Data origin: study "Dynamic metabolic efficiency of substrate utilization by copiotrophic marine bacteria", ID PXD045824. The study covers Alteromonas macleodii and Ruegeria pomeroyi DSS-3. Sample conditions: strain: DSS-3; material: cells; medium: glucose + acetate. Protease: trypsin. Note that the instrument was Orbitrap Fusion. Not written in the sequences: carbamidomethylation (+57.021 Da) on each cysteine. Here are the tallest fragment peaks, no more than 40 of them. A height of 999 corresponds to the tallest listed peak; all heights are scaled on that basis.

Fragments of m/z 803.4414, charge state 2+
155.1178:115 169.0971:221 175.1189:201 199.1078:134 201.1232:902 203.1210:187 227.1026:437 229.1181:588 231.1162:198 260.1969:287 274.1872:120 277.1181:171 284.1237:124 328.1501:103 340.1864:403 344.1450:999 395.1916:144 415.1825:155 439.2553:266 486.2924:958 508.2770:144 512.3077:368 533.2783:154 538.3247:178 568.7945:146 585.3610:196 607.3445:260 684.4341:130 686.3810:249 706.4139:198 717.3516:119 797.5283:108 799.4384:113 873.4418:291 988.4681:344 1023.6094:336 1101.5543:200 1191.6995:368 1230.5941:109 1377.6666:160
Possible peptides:
1) DLDAPAPEIVVPELK (prob. 99%)
Calculated monoisotopic mass: 1604.8661 Da
Error: +1.3 ppm
Share of listed intensity explained: 70%
Cleavages seen: 8 of 14
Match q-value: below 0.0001
From protein: Uncharacterized protein (SPO0355, Q5LXD5)
Organism: Ruegeria pomeroyi
Ion assignments:
155.1178 115 n/a
169.0971 221 internal AP
175.1189 201 n/a
199.1078 134 internal PE-CO
201.1232 902 a2
203.1210 187 n/a
227.1026 437 internal PE
229.1181 588 b2
231.1162 198 n/a
260.1969 287 y2
274.1872 120 n/a
277.1181 171 n/a
284.1237 124 internal DAP
328.1501 103 n/a
340.1864 403 internal PEI
344.1450 999 b3
395.1916 144 internal PAPE
415.1825 155 b4
439.2553 266 internal PEIV
486.2924 958 y4
508.2770 144 internal PAPEI
512.3077 368 y9²⁺
533.2783 154 n/a
538.3247 178 internal PEIVV
568.7945 146 n/a
585.3610 196 y5
607.3445 260 internal PAPEIV
684.4341 130 y6
686.3810 249 n/a
706.4139 198 n/a
717.3516 119 n/a
797.5283 108 n/a
799.4384 113 n/a
873.4418 291 n/a
988.4681 344 n/a
1023.6094 336 y9
1101.5543 200 n/a
1191.6995 368 y11
1230.5941 109 n/a
1377.6666 160 n/a